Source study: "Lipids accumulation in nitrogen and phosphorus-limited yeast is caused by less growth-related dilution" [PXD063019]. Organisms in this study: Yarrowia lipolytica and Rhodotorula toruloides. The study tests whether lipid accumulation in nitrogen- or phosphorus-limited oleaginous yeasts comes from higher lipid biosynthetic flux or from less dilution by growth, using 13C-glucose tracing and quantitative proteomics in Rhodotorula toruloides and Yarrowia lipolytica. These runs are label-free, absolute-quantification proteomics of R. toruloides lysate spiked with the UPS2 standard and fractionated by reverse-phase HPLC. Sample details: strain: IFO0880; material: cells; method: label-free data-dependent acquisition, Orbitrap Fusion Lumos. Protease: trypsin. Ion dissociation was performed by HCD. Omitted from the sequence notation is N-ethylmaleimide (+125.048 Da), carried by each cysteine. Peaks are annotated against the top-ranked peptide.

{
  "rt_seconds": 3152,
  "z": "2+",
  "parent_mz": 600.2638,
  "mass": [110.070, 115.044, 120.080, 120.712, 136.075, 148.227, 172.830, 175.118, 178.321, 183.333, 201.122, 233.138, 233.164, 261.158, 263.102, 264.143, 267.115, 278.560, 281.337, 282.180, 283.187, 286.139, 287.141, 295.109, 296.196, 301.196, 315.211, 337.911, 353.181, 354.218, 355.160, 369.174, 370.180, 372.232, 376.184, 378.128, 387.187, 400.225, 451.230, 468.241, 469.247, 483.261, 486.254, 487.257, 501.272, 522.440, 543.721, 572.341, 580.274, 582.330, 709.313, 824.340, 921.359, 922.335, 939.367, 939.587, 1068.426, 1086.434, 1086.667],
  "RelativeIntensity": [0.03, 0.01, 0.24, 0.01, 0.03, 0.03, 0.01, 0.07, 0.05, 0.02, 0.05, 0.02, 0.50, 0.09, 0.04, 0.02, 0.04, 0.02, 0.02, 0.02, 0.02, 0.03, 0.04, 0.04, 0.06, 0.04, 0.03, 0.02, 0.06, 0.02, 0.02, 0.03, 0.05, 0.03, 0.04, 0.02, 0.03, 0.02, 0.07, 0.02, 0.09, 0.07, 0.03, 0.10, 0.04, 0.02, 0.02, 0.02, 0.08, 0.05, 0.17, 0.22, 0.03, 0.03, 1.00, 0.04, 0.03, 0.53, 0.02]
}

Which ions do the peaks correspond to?
175.118 (y1); 451.230 (y3); 580.274 (y4); 709.313 (y5); 355.160 (y5++); 824.340 (y6); 939.367 (y7); 1086.434 (y8); 543.721 (y8++); 261.158 (b2); 376.184 (b3); 921.359 (y7-H2O); 922.335 (y7-NH3); 1068.426 (y8-H2O); 233.164 (a2); 263.102 (internal-FD); 378.128 (internal-FDD); 120.080 (immonium F)

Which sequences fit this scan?
- IFDDEEFER: high

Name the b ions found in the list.
b2 and b3.

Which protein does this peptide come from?
Saccharopine dehydrogenase [NAD(+), L-lysine-forming] (RHTO0S_08e01002g, A0A061B1M7, Rhodotorula toruloides), residues 45 to 53; the same sequence is also encoded elsewhere (other genes: 2).

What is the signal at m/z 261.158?
Peak at m/z 261.158, assigned b2: the first 2 residues (IF), charge 1+.